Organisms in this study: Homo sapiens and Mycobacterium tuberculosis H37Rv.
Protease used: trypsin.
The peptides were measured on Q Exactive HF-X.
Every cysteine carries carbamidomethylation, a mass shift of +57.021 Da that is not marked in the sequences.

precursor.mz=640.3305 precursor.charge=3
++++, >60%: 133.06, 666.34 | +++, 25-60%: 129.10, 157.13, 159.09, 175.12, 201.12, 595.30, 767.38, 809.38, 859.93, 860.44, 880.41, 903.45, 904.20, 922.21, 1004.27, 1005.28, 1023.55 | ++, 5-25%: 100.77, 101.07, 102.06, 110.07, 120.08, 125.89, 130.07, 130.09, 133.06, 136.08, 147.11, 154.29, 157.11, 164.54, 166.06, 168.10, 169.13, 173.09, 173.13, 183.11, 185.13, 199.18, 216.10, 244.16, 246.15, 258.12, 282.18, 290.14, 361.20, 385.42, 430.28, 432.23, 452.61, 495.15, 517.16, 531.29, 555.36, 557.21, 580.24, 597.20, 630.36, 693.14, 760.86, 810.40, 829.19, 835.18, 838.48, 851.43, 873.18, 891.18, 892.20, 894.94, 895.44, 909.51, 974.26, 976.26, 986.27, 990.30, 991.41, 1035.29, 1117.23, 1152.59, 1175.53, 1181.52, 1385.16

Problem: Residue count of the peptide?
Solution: 17 residues in total.

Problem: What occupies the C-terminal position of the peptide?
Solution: Arginine [R].

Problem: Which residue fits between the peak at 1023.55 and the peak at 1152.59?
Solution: The peaks are 129.04 apart, matching glutamate (E) with residue mass 129.04.

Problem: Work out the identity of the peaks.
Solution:
* 102.06 = E immonium
* 136.08 = Y immonium
* 157.11 = y1-H2O
* 159.09 = W immonium
* 173.13 = a2
* 175.12 = y1
* 183.11 = b2-H2O
* 201.12 = b2
* 282.18 = b3-H2O
* 361.20 = y2
* 432.23 = y3
* 555.36 = b5
* 595.30 = y4
* 666.34 = y5
* 760.86 = y13++
* 767.38 = y6
* 810.40 = y14++
* 838.48 = b8
* 859.93 = y15++
* 860.44 = y15++ iso1
* 894.94 = y16-NH3++
* 895.44 = y16-NH3++ iso1
* 903.45 = y16++
* 909.51 = b9
* 1023.55 = b10
* 1152.59 = b11

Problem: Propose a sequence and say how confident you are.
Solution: LSVVRPADANETAYAWR
ID confidence: very strong, 99%